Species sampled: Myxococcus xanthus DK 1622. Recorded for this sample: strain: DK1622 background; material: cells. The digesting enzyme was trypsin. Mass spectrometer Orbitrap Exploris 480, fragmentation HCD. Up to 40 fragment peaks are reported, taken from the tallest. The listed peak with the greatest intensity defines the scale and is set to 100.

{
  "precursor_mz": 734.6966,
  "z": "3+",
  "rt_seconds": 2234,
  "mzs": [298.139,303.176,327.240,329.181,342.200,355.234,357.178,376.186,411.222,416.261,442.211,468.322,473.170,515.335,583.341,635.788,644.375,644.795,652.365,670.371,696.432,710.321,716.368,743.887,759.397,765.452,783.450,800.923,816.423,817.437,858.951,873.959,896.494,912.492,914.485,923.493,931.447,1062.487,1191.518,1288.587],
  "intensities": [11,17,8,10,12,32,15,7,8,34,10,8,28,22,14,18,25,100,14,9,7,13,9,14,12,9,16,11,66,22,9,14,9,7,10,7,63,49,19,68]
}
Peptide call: AAVLLDLSMPEMDGDEVLQR (confidence 99%)
Elemental formula: C93H156N24O33S2; Mass error: -1.3 ppm; Backbone bonds with an ion: 15 of 19; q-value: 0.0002; Taxon: Myxococcus xanthus; Neutral mass: 2201.068 Da; Cleavage: one end was not made by the enzyme; Residues whose order the peaks leave open: A1-L4, Q19-R20
Identified fragments: 303.176 = y2, 327.240 = a4, 342.200 = int LLD, 355.234 = b4, 416.261 = y3, 468.322 = b5, 473.170 = int PEMD, 515.335 = y4, 583.341 = b6, 635.788 = y11-18^2, 644.375 = y5, 644.795 = y11^2, 696.432 = b7, 710.321 = y12^2, 759.397 = y6, 765.452 = b8-18, 783.450 = b8, 816.423 = y7, 896.494 = b9-18, 914.485 = b9, 931.447 = y8, 1062.487 = y9, 1191.518 = y10, 1288.587 = y11